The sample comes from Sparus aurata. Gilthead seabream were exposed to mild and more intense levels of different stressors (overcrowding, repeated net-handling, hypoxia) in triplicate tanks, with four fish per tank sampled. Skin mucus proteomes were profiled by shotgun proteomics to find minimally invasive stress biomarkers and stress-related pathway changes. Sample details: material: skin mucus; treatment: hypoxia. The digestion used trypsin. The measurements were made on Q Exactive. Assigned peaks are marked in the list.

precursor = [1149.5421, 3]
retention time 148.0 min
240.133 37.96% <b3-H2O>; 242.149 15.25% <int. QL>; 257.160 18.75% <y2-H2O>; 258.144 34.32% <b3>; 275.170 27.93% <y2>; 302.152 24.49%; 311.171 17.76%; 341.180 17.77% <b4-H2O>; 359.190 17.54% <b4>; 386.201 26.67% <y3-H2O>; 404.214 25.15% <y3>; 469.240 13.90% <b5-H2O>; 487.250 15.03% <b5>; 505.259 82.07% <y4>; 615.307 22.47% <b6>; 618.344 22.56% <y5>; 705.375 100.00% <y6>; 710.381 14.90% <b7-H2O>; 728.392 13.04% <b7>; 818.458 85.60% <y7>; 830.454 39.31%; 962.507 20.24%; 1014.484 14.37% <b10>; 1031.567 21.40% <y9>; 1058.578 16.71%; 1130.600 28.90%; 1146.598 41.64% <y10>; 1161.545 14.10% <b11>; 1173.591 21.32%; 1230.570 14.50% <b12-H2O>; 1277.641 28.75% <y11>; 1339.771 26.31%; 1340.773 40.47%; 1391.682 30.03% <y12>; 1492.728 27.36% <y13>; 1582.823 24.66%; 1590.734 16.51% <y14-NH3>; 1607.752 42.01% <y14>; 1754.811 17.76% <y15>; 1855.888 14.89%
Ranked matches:
  ASVTQQLDNGFSLETTFDTNMDNVLSLTEQK [confident]
Modified residues: none
Molecular formula: C146H232N38O56S
Precursor error: -4.4 ppm
Matched intensity: 76%
Stretches of unproven order: A1-V3, D8-G10, S12-T16, N23-V24, Q30-K31